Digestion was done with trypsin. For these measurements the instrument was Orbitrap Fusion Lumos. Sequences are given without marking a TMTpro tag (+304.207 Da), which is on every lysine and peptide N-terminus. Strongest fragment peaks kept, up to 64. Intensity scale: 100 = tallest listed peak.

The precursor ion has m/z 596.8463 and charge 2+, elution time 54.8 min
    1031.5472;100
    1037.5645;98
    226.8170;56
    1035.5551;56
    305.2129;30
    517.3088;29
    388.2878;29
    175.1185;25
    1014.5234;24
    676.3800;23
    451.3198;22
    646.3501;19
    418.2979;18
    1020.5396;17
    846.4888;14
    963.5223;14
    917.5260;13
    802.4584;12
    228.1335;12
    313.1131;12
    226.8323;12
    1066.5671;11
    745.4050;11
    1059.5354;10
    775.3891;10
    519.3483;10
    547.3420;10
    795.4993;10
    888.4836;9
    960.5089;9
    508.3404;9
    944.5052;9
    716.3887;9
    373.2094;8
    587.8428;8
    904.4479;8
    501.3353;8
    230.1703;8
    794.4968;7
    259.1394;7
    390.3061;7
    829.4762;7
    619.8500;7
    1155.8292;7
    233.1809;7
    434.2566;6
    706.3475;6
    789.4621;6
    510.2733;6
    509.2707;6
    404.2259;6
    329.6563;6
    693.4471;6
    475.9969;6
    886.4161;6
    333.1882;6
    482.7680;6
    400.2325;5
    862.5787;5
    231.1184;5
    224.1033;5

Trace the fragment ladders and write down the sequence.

Precursor m/z = 596.8463, charge = 2+, neutral mass = 1191.678 Da.

y series, C-terminal residue first, counted from water plus a proton (19.018):
y1 175.1185: +156.1007 = R
y? 404.2259: +229.1074 = tentatively Q + T, order unknown
y? 517.3088: +113.0829 = L/I
y? 646.3501: +129.0413 = E
y? 775.3891: +129.0390 = maybe E
MH+ exceeds the last y ion by 417.30, corresponding to L/I with the terminal +304.21

b series read N-terminus first; origin at a proton (1.007):
b1 418.2979: +417.2906 = L/I with the terminal +304.21
b2 547.3420: +129.0441 = maybe E
b3 676.3800: +129.0380 = E
b4 789.4621: +113.0821 = L/I
b5 846.4888: +57.0267 = G
b6 917.5260: +71.0372 = A
Remaining mass between the last b ion and MH+ - H2O: 257.15 = tentatively R + T, order unknown

From b 917.5260, y 175.1185 and the neutral mass: 101.05 = T

These singly charged ions give only part of the sequence: L<129.0441>ELGATR. Leu and Ile weigh the same, so both are written L.

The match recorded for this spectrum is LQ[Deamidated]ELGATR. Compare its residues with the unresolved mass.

Gap 129.0441 -> Q[Deamidated] (129.043)
Calculated mass 1191.678 Da; observed 1191.678 Da.

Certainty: 0.99
Peak annotations: 305.2129 -> cleaved tag; 517.3088 -> y5; 175.1185 -> y1; 676.3800 -> b3; 646.3501 -> y6; 418.2979 -> b1; 846.4888 -> b5; 917.5260 -> b6; 775.3891 -> y7; 519.3483 -> a2; 547.3420 -> b2; 587.8428 -> parent-H2O²⁺; 259.1394 -> y2-NH3; 390.3061 -> a1; 789.4621 -> b4; 404.2259 -> y4